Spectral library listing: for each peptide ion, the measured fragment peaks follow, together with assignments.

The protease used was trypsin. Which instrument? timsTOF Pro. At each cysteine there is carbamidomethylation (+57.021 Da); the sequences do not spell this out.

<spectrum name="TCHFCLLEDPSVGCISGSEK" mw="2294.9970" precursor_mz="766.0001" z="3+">
<mass>339.340 344.618 355.156 358.160 363.180 396.162 410.171 439.154 467.210 471.239 507.232 531.229 531.728 548.271 560.763 562.270 571.711 584.718 587.297 588.739 590.212 590.735 642.309 662.045 662.772 673.776 679.882 706.232 707.310 713.326 718.473 721.812 727.686 729.314 754.277 767.654 767.978 770.795 780.341 815.340 819.319 837.370 851.422 860.691 926.382 930.898 936.453 937.437 944.424 1011.925 1023.475 1024.470 1033.452 1061.449 1063.449 1120.532 1121.511 1122.526 1139.020 1176.437 1176.470 1177.475 1179.459 1235.558</mass>
<I>8 9 8 13 11 9 9 9 8 9 28 13 14 8 37 21 8 9 8 25 8 10 10 11 8 12 9 14 8 9 9 9 10 11 10 22 19 10 39 12 35 100 11 8 8 8 22 13 8 8 14 30 8 18 16 10 18 21 8 9 40 49 9 13</I>
<assignment>"" "b5-H2O 2+" "" "LED internal" "y3" "" "b6 2+" "" "" "LLED internal" "y5" "b8 2+" "b8 2+ M+1" "" "y11 2+" "" "" "" "" "b9 2+" "" "" "" "" "" "" "" "b5" "" "" "" "" "" "" "" "" "" "" "y7" "" "b6" "y8" "" "" "" "" "y9" "" "" "" "y10" "" "a8" "b8" "" "y11" "" "" "" "" "b9" "b9 M+1" "" "y12"</assignment>
</spectrum>
Assignment confidence: confident

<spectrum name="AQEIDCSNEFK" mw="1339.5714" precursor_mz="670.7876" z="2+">
<mass>282.107 314.096 329.144 384.652 397.205 403.216 406.204 423.182 426.190 442.221 460.175 477.135 491.151 498.272 507.228 514.251 537.258 539.224 558.775 559.197 567.219 587.243 589.135 597.746 597.769 606.173 613.282 624.291 639.264 639.809 649.257 650.241 653.770 655.384 662.268 662.324 662.760 662.868 672.433 672.798 672.865 691.239 700.247 702.237 740.358 743.399 784.320 786.311 830.289 848.293 884.328 885.454 899.349 901.344 919.390 1012.433 1013.431 1014.406 1123.472 1124.453 1125.479 1141.472 1167.623 1253.501</mass>
<I>8 7 45 8 9 7 7 7 7 8 8 7 8 12 7 7 12 7 7 8 8 7 7 8 7 10 7 34 9 8 7 7 13 7 12 7 13 10 8 8 16 9 7 9 7 7 59 7 8 10 9 12 100 23 7 45 51 12 7 8 7 70 9 9</I>
<assignment>"" "" "b3" "" "" "" "" "" "" "b4" "" "DCSN internal" "CSNE internal" "" "" "" "y4" "" "" "" "" "" "" "" "" "" "" "y5" "" "" "" "" "" "" "p-NH3 2+" "" "" "" "" "" "" "" "b6-NH3" "" "" "" "y6" "b7-H2O" "" "" "" "" "y7" "b8-NH3" "" "y8" "y8 M+1" "" "y9-H2O" "y9-NH3" "" "y9" "" ""</assignment>
</spectrum>
Assignment confidence: confident